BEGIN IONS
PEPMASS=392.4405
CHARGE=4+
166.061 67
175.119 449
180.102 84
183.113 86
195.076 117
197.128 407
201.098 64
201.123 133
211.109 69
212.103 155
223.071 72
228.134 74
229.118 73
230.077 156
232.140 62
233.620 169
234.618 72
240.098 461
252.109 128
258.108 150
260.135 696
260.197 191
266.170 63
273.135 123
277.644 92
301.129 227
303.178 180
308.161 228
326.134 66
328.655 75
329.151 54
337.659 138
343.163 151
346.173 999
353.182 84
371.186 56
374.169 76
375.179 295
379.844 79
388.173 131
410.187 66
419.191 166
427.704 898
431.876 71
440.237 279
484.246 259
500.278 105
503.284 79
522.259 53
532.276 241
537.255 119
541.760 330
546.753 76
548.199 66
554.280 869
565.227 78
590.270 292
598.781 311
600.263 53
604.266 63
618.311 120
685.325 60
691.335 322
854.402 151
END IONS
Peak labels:
175.119	y1+ +R
303.178	y2+ +Q
440.237	y3+ +H
554.280	y4+ +N
277.644	y4++
691.335	y5+ +H
346.173	y5++
854.402	y6+ +Y
427.704	y6++
484.246	y7++ +L
541.760	y8++ +D
598.781	y9++ +N
258.108	b2+ +EQ
600.263	b5+ +LND
537.255	y4-NH3+
337.659	y5-NH3++
419.191	y6-NH3++
590.270	y9-NH3++
240.098	b2-H2O+
353.182	b3-H2O+
201.123	internal DL-CO
228.134	internal LN
229.118	internal DL
230.077	internal ND
252.109	internal HN
273.135	internal YH-CO
301.129	internal YH
343.163	internal LND
Peptide matches:
#1 EQLNDLYHNHQR (confident)
Mods: none | Mass error: -0.4 ppm | Cleavages seen: 10 of 11 | Protein: DNA repair protein RAD50 (RAD50, Q92878) | Neutral mass: 1565.733 Da | Cleavage: one end was not made by the enzyme

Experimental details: Organism of origin: Homo sapiens. Conditions of this sample: material: purified recombinant MRN complex with ATM and DNA; strain: Expi293F (expression host); treatment: BS3 crosslinking with 80 bp dsDNA, ATP and ATM; extract: in-gel trypsin digest. The peptides result from digestion with trypsin. Data acquired on Orbitrap Exploris 480. Peaks come from MaxQuant's processed lists, in which most multiply charged fragments are given as 1+.